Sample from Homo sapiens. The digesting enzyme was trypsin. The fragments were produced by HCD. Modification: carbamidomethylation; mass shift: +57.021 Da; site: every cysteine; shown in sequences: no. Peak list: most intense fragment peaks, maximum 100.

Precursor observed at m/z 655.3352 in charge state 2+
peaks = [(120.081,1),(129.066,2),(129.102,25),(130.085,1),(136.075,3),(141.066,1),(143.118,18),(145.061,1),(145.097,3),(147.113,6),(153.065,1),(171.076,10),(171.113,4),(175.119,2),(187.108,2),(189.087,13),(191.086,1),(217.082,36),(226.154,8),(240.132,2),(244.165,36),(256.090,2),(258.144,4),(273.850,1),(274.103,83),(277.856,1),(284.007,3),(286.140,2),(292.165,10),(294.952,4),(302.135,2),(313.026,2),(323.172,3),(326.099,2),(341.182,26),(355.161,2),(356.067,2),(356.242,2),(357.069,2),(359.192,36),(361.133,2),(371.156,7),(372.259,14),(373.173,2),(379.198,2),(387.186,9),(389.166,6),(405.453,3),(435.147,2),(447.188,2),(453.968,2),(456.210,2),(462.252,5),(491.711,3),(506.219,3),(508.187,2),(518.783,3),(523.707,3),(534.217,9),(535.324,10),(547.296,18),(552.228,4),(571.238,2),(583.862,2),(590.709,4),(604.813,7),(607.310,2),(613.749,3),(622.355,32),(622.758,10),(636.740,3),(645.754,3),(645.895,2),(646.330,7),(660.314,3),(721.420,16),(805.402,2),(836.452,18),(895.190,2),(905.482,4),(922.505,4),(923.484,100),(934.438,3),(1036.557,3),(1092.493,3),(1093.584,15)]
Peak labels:
y8: 923.484
b3: 274.103
y2: 244.165
a4: 359.192
b2: 217.082
y5: 622.355
y1-H2O: 129.102
y7: 836.452
y10^2: 547.296
internal GI-CO: 143.118
y6: 721.420
y10: 1093.584
y3: 372.259
a2: 189.087
y4: 535.324
internal YK: 292.165
b4: 387.186
y2-H2O: 226.154
precursor-H2O^2: 646.330
y11^2: 604.813
y1: 147.113
internal SN[+0.9840]VS: 389.166
y8^2: 462.252
internal GIS: 258.144
internal GI: 171.113
y8-H2O: 905.482
y9^2: 518.783
immonium Y: 136.075
y9: 1036.557
b6-H2O: 571.238
b5-H2O: 456.210
internal SN[+0.9840]V: 302.135
b3-H2O: 256.090
internal DGIS: 373.173
internal SYK: 379.198
internal GIS-H2O: 240.132
internal VS: 187.108
internal DGI: 286.140
y1-NH3: 130.085
Putative peptide: TDGISN[+0.9840]VSYKPK
P(correct): 99%
Could also be: none close
Mods: deamidation on N6
Chemical formula: C57H92N14O21
Calculated mass: 1308.6561 Da
Mass error: -0.2 ppm
Source protein: Dynein axonemal intermediate chain 7 (DNAI7, Q6TDU7)
Residues: 465-476
Protein's organism: Homo sapiens